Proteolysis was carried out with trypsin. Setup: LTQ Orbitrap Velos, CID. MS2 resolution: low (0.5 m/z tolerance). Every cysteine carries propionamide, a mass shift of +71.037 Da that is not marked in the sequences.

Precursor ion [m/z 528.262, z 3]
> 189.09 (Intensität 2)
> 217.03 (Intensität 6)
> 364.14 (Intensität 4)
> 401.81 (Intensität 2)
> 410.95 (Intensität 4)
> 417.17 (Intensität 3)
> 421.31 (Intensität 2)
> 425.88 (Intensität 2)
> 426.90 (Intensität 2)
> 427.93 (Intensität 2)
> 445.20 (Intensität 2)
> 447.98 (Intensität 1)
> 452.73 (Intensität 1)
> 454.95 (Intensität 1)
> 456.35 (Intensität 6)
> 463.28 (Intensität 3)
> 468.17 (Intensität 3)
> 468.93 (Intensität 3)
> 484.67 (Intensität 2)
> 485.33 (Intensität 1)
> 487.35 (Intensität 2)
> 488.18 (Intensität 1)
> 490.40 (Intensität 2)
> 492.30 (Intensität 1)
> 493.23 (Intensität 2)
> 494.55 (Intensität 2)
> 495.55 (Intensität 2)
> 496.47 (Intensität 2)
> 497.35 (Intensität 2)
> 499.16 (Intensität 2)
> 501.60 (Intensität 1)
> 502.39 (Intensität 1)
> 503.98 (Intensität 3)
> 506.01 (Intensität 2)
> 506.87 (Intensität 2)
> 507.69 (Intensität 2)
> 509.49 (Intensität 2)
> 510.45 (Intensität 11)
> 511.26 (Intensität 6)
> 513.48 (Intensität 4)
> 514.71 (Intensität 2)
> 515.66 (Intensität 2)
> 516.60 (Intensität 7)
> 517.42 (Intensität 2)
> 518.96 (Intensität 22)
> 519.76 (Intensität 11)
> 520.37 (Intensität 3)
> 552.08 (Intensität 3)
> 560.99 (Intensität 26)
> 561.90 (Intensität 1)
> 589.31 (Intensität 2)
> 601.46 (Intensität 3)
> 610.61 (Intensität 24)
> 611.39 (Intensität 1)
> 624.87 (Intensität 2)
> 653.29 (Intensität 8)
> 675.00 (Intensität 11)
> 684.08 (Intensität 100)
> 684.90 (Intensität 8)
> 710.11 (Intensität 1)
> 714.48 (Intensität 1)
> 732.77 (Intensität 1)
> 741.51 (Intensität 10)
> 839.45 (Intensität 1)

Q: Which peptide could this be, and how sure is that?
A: TDFVNADSTDKNKK
Estimated confidence: secure

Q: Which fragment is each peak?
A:
  684.08 y12²⁺
  560.99 y10²⁺
  610.61 y11²⁺
  675.00 y12-H2O²⁺
  741.51 y13²⁺
  217.03 b2
  410.95 y7²⁺
  364.14 b3
  503.98 y9²⁺
  463.28 b4
  189.09 a2
  445.20 b4-H2O

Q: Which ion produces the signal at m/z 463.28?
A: Ion: b4. m/z: 463.28. Corresponds to the first 4 residues (TDFV), charge 1+.